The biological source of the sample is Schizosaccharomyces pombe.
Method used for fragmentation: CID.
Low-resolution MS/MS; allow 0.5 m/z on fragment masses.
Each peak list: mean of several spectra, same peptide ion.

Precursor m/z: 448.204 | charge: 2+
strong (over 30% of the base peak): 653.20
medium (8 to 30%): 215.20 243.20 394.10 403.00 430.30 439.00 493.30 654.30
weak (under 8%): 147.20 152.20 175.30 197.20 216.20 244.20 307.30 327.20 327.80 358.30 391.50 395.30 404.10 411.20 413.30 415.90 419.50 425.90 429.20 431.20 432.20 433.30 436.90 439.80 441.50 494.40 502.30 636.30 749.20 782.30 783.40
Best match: LEC(cam)VSC(cam)K
Reliability: secure
Next best: none found
Mods: carbamidomethylation on C3 and carbamidomethylation on C6; Molecular formula: C35H62N10O13S2; Bonds covered: 4 of 6; Protein match: Large ribosomal subunit protein eL42 (rpl42, Q9UTI8); Taxon: Schizosaccharomyces pombe
Labelled peaks: 215.20 = a2; 243.20 = b2; 327.20 = y5^2; 394.10 = y3; 395.30 = y3 isotope; 403.00 = b3; 404.10 = b3 isotope; 439.00 = parent-H2O^2; 493.30 = y4; 494.40 = y4 isotope; 502.30 = b4; 636.30 = y5-NH3; 653.20 = y5; 654.30 = y5 isotope; 782.30 = y6; 783.40 = y6 isotope